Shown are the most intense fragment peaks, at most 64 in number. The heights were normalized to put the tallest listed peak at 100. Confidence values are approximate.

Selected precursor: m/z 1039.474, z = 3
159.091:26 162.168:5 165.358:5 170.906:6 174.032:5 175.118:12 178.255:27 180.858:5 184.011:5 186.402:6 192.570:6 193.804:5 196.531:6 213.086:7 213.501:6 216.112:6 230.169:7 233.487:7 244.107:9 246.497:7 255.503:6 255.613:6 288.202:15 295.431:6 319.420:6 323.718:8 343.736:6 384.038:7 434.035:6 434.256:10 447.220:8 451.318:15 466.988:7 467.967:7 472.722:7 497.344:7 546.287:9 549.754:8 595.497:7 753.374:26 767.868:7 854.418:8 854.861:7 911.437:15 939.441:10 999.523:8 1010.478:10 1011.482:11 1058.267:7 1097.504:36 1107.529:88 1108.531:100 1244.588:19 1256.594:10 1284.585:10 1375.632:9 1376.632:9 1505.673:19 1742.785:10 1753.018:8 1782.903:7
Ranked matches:
- [TMTpro]-EFGDTGEGWETVEMHPAYTEEELR (99%)
Mods: a TMTpro tag on the N-terminus
Elemental formula: C130[13C]7H199N31[15N]2O48S
Bonds covered: 13 of 23
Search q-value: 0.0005
Protein match: Nucleobindin-1 (NUCB1, Q02818)
Residues: 325-348
Residues the ladder does not order: F2-D4, E7-G8, W9-E13, Y18-E20
Assigned peaks: 1108.531 (y9 M+1) | 1107.529 (y9) | 1097.504 (b8) | 753.374 (b4) | 159.091 (W immonium) | 1244.588 (y10) | 288.202 (y2) | 911.437 (b6) | 175.118 (y1) | 1011.482 (y8 M+1) | 939.441 (y7) | 1010.478 (y8) | 434.256 (b1) | 546.287 (y4) | 1376.632 (y11 M+1) | 1375.632 (y11) | 854.418 (b5)

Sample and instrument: The sample was sourced from Homo sapiens. The study asks whether the natural product sanglifehrin A, which targets the collagen chaperone cyclophilin B, reduces collagen secretion by activated myofibroblasts. The secreted proteins of TGF-beta1-stimulated IMR-90 lung fibroblasts, with and without sanglifehrin A, were profiled by TMT-labelled quantitative proteomics. Each run holds a fraction of one multiplexed pool. Sample details: strain: IMR-90; material: lung fibroblast culture supernatant (secretome); method: TMT multiplexed, Orbitrap Fusion Lumos; extract: tryptic peptides. The protein sample was treated with trypsin for digestion.